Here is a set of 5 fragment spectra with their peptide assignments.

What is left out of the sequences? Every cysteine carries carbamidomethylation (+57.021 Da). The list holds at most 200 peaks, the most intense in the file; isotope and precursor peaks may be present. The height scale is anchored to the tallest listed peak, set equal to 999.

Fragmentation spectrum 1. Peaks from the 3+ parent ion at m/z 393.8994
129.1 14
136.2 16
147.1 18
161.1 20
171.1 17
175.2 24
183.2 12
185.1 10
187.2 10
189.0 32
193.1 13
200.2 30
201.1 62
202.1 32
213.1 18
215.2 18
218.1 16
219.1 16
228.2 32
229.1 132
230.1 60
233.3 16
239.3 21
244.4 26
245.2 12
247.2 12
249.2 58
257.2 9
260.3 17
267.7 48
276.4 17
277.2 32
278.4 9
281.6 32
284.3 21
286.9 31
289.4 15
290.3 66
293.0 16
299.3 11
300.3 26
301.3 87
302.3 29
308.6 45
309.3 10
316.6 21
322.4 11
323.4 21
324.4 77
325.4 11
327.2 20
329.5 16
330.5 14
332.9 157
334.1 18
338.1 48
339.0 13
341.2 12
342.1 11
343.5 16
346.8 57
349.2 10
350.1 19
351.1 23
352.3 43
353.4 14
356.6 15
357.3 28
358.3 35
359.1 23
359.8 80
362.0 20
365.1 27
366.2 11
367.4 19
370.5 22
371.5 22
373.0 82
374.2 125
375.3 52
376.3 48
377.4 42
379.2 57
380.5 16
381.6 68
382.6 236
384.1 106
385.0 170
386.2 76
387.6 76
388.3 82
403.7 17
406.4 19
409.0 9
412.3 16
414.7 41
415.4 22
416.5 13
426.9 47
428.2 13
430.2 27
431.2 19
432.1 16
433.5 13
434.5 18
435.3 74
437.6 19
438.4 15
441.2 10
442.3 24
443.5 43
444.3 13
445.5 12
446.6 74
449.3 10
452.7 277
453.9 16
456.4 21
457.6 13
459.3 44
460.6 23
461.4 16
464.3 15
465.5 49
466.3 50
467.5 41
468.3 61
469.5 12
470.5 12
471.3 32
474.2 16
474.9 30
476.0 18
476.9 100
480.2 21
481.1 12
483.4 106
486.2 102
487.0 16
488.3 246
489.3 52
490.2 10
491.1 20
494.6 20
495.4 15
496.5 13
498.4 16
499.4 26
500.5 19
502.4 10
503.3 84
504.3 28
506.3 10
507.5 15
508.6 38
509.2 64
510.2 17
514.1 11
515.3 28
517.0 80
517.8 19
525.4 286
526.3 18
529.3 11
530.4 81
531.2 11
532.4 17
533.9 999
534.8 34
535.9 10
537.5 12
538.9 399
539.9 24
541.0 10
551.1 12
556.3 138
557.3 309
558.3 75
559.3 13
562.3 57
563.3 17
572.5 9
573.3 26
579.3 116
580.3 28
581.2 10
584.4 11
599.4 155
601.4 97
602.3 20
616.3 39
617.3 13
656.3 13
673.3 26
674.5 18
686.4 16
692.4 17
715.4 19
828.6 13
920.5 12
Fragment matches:
m/z 374.2: y3
m/z 488.3: y4
m/z 601.4: y5
m/z 301.3: y5^2
m/z 483.4: y8^2
m/z 533.9: y9^2
m/z 352.3: b3
m/z 579.3: b5
m/z 388.3: prec-18^3
m/z 353.4: b3 iso1
m/z 489.3: y4 iso1
m/z 580.3: b5 iso1
m/z 602.3: y5 iso1
Ranking:
* LTHLNLNNIK, 0.99
Formula: C52H90N16O15
Bond coverage: 6 of 9
Residues the ladder does not order: L4-N5, N8-K10

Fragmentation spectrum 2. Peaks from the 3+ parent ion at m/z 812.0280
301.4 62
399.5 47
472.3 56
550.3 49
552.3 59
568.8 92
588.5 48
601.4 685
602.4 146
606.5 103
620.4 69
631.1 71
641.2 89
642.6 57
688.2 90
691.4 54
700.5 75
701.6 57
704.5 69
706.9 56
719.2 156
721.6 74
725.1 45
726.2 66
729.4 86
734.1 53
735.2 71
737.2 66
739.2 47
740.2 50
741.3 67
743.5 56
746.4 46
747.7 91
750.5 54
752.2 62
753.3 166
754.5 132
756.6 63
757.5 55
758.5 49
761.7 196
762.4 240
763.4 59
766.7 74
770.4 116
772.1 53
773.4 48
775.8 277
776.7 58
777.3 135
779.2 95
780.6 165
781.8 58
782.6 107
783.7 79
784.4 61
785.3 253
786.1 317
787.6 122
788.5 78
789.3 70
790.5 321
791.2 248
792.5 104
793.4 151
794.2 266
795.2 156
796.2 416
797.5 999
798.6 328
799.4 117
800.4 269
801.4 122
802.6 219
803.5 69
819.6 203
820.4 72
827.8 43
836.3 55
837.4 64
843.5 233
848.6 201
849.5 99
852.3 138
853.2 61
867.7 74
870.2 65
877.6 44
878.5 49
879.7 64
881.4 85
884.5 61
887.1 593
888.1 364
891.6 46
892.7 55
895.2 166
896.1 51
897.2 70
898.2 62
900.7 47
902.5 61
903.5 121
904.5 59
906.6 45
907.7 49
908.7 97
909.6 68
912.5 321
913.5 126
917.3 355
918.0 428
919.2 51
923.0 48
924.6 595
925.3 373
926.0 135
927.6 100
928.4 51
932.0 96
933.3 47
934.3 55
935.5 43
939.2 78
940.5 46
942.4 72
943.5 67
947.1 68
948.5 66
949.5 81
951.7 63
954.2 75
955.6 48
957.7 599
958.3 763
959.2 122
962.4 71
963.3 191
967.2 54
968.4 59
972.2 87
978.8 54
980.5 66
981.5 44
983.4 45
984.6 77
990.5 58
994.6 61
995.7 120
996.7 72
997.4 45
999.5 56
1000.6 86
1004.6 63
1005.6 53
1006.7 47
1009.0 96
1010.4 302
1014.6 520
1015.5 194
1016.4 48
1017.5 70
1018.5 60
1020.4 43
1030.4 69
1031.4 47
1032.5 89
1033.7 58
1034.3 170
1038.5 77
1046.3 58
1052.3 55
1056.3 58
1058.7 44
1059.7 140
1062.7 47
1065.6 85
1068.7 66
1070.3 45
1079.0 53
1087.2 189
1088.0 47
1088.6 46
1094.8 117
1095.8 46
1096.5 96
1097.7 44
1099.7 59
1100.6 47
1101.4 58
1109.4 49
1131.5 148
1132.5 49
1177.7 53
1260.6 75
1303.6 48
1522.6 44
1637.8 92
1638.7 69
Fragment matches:
m/z 601.4: y5
m/z 700.5: y6
m/z 797.5: y7
m/z 912.5: y8
m/z 1059.7: y9
m/z 1303.6: y11
m/z 641.2: b6
m/z 903.5: b8
m/z 1032.5: b9
m/z 1131.5: b10
m/z 1260.6: b11
m/z 688.2: b12^2
m/z 1522.6: b13
m/z 761.7: b13^2
m/z 1637.8: b14
m/z 819.6: b14^2
m/z 917.3: b16^2
m/z 1087.2: b19^2 or y19-18^2
m/z 602.4: y5 iso1
m/z 798.6: y7 iso1
m/z 904.5: b8 iso1
m/z 913.5: y8 iso1
m/z 1033.7: b9 iso1
m/z 1132.5: b10 iso1
m/z 1638.7: b14 iso1
Ranking:
* DKDPNADM(ox)EVEDFDPVPEISR, 0.99
Formula: C102H156N26O41S
Bond coverage: 10 of 20
Residues the ladder does not order: D1-A6, D7-M8, P17-R21

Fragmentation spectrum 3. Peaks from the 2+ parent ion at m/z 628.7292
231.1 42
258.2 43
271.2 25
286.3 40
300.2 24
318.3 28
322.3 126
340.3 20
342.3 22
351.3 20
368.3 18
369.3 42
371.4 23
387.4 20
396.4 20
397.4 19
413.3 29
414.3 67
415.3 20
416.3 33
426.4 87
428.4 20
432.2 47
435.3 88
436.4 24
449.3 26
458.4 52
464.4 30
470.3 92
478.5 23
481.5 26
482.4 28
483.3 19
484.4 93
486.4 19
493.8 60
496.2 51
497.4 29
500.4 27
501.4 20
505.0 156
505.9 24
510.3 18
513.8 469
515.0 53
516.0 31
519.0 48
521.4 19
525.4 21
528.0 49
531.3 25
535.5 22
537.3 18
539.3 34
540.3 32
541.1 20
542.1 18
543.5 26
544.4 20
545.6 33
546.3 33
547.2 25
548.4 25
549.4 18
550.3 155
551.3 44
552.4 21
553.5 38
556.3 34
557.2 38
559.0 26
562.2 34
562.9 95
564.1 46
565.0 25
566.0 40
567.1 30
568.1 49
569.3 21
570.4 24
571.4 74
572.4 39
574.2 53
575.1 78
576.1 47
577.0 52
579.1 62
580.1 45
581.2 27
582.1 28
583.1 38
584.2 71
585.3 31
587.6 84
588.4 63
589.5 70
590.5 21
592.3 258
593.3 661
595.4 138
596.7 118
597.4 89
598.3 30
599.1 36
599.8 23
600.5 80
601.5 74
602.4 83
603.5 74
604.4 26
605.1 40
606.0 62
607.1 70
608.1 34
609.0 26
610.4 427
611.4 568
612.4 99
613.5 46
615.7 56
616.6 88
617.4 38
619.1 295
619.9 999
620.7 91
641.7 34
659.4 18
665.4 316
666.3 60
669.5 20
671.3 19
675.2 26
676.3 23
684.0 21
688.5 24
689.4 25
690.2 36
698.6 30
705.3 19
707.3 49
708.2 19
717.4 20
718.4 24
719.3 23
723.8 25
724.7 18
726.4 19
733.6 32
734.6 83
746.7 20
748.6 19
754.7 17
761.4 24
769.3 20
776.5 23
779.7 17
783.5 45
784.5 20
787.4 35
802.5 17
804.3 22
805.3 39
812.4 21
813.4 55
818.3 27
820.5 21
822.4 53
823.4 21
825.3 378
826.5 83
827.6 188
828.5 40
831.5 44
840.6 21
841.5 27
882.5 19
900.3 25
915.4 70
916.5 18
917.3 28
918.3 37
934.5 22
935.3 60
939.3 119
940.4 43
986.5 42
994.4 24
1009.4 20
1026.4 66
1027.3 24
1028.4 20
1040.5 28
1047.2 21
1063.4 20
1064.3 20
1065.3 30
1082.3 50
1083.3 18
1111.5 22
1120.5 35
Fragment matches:
m/z 322.3: y2
m/z 435.3: y3
m/z 550.3: y4
m/z 665.4: y5
m/z 825.3: y6
m/z 939.3: y7
m/z 470.3: y7^2
m/z 513.8: y8^2
m/z 231.1: b2
m/z 432.2: b4
m/z 592.3: b5
m/z 707.3: b6
m/z 822.4: b7
m/z 935.3: b8
m/z 505.0: y8-18^2
m/z 574.2: b5-18
m/z 690.2: b6-17
m/z 804.3: b7-18
m/z 918.3: b8-17
m/z 1065.3: b9-17
m/z 619.9: prec-18^2
m/z 436.4: y3 iso1
m/z 551.3: y4 iso1
m/z 666.3: y5 iso1
m/z 708.2: b6 iso1
m/z 823.4: b7 iso1
m/z 826.5: y6 iso1
m/z 940.4: y7 iso1
Ranking:
* DDSNCDDIM(ox)R, 0.99
Formula: C45H73N15O23S2
Bond coverage: 7 of 9
Residues the ladder does not order: M9-R10

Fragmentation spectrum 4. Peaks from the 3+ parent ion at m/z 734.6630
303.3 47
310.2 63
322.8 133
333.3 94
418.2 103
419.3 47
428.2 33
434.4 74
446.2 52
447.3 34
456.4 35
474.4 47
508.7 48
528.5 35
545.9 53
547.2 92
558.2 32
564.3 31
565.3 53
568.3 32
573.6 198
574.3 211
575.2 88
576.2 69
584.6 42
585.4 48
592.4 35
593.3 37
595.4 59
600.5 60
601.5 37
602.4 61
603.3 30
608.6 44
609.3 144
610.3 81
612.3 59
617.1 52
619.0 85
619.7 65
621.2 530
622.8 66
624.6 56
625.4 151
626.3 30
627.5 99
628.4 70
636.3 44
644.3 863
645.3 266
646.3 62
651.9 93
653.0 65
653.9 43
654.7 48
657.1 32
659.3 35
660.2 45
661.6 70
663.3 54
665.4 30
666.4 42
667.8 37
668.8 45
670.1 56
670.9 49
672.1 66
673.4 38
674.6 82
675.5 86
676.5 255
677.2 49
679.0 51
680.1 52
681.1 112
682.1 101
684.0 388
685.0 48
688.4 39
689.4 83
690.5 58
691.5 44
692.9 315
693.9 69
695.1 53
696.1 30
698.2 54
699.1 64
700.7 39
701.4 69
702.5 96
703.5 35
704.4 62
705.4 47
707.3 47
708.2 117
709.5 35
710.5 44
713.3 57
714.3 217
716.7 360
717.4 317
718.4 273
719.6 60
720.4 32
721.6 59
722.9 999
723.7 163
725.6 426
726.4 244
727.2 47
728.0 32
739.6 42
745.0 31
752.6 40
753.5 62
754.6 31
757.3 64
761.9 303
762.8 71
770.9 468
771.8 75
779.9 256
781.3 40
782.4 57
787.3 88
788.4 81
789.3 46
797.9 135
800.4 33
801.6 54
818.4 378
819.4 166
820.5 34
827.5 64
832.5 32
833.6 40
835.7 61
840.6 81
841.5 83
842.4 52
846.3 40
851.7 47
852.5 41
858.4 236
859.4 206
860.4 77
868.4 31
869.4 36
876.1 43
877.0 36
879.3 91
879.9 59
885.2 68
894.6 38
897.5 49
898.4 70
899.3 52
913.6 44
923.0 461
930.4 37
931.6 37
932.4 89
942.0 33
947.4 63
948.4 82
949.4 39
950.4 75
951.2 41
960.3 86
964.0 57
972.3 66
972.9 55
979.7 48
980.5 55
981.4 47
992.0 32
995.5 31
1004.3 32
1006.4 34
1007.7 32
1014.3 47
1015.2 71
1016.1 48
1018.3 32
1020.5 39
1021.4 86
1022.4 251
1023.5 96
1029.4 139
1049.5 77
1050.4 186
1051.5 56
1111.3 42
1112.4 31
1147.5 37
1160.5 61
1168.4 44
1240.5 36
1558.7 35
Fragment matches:
m/z 303.3: y2
m/z 547.2: y4
m/z 644.3: y5
m/z 322.8: y5^2
m/z 818.4: y7
m/z 947.4: y8
m/z 609.3: b6
m/z 948.4: b9
m/z 1168.4: b11
m/z 692.9: b13^2
m/z 1558.7: b15
m/z 779.9: b15^2
m/z 714.3: y6-17
m/z 676.5: y12-18^2
m/z 684.0: b13-18^2
m/z 770.9: b15-18^2
m/z 645.3: y5 iso1
m/z 819.4: y7 iso1
m/z 949.4: b9 iso1
Ranking:
* LGTSYSHSDYGSESSPLMQR, 0.90
Formula: C92H140N26O35S
Bond coverage: 8 of 19
Residues the ladder does not order: L1-S6, H7-D9, Y10-G11, L17-M18, Q19-R20

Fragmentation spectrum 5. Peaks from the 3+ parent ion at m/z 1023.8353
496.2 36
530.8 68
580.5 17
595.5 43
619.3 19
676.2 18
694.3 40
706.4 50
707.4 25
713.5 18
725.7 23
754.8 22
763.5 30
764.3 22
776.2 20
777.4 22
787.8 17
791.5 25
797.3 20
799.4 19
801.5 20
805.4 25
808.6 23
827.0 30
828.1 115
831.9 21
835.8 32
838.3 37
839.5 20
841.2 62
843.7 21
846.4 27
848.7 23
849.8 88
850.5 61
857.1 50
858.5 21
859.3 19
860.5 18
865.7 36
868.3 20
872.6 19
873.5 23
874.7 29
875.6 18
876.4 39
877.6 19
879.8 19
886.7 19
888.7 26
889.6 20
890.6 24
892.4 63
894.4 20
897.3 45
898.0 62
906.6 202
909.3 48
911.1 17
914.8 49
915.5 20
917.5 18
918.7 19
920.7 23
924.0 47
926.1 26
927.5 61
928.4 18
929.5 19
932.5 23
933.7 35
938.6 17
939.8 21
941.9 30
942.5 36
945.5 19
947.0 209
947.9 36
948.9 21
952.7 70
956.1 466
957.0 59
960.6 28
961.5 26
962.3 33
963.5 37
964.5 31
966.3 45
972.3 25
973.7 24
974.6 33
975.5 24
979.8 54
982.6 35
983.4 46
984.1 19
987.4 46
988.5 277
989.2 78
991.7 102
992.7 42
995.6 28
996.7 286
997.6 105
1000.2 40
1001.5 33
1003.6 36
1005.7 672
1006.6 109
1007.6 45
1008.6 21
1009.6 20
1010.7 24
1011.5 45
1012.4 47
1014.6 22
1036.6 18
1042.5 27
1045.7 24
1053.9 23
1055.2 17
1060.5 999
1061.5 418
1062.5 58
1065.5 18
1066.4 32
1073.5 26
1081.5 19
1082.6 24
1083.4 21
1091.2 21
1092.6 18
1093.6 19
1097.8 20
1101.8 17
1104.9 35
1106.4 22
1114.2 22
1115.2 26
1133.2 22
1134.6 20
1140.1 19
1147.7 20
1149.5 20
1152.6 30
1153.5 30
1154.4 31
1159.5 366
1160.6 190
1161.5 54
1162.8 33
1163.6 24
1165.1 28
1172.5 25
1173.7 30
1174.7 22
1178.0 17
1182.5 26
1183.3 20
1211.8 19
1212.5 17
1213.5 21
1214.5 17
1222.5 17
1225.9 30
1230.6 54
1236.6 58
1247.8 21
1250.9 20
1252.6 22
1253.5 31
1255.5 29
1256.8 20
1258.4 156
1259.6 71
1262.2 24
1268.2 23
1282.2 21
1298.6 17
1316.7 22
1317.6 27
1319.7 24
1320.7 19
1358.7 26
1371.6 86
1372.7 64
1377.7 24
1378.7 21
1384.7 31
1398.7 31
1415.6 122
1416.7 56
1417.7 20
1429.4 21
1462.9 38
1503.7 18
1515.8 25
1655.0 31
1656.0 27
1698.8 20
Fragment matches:
m/z 706.4: y6
m/z 805.4: y7
m/z 892.4: y8
m/z 963.5: y9
m/z 1060.5: y10
m/z 1159.5: y11
m/z 1258.4: y12
m/z 1371.6: y13
m/z 828.1: y16^2
m/z 876.4: b7
m/z 1415.6: b11
m/z 849.8: b14^2
m/z 906.6: b15^2
m/z 956.1: b16^2
m/z 1005.7: b17^2
m/z 996.7: b17-18^2
m/z 947.0: b16-18^2 or y25-18^3
m/z 707.4: y6 iso1
m/z 877.6: b7 iso1
m/z 1061.5: y10 iso1
m/z 1160.6: y11 iso1
m/z 1259.6: y12 iso1
m/z 1372.7: y13 iso1
m/z 1416.7: b11 iso1
Ranking:
* VNEKYELCDTYPSVLVVPASVSDEDLK, 0.99
Formula: C135H213N31O48S
Bond coverage: 10 of 26
Residues the ladder does not order: V1-L7, C8-Y11, P12-V14, S22-K27

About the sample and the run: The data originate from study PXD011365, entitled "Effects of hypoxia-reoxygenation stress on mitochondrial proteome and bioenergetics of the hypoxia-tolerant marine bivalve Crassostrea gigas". Organism: Magallana gigas. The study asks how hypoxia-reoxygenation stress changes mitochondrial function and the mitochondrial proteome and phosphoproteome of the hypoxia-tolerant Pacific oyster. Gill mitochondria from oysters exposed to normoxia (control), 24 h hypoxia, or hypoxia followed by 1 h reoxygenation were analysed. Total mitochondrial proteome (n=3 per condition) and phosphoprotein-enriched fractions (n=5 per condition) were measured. Conditions of this sample: material: gill mitochondria; extract: phosphoprotein-enriched mitochondrial proteins. The protease here was trypsin. Fragment m/z values are accurate only to about 0.5.